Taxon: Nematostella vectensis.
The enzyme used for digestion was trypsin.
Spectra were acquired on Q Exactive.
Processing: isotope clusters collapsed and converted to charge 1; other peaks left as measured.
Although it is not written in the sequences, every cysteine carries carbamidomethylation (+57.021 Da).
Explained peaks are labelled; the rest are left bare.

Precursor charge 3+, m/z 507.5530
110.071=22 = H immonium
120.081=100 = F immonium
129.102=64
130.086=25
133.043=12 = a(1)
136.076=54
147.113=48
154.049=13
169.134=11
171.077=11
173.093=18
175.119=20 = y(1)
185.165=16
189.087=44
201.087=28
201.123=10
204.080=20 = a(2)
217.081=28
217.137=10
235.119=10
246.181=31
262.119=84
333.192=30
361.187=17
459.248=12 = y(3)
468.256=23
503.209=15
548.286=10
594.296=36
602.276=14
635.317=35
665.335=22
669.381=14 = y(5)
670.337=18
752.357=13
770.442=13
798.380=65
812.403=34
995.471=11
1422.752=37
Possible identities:
1. CASTSDDDPIHFR (70%)
Precursor neutral mass: 1519.637 Da